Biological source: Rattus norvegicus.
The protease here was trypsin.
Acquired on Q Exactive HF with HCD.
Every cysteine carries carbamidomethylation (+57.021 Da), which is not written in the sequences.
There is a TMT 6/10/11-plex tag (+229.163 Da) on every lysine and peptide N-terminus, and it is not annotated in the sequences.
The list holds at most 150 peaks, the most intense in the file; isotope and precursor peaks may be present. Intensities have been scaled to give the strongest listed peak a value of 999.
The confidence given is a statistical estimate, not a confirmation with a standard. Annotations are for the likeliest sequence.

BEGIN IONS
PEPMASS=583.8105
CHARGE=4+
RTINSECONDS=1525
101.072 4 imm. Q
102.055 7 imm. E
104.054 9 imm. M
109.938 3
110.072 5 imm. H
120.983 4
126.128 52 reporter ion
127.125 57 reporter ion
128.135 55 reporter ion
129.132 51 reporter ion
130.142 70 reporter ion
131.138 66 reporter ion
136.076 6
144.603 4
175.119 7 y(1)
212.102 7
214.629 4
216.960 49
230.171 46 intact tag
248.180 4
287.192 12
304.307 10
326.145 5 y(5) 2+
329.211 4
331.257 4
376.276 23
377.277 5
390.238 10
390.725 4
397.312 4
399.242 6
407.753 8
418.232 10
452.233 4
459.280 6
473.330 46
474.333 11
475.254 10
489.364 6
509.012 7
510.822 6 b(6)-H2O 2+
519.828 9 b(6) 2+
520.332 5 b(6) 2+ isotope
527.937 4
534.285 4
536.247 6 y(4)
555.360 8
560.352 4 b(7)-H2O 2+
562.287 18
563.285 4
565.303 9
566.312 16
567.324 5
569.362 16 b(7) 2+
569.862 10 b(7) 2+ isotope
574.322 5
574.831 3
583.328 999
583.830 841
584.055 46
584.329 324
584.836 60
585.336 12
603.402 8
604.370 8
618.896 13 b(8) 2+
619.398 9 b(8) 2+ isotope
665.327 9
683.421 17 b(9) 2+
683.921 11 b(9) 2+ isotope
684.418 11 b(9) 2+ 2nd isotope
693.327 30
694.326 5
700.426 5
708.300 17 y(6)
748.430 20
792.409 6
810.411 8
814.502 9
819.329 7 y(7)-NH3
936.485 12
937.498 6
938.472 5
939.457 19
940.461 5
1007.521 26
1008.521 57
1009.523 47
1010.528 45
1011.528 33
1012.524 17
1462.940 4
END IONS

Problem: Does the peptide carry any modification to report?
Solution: None.

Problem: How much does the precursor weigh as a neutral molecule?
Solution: First m/z − 1.00728, then × 4: 2331.213 Da.

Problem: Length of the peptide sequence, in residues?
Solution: 17 residues.

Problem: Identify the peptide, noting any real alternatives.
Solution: KIHGGSVVEMQGDEMTR - 0.99
Looks chimeric with: GMGSMPK [z=2] - y(1) 376.276, b(2) 418.232, y(2) 473.330, b(3) 475.254, b(4) 562.287, y(3) 604.370, b(5) 693.327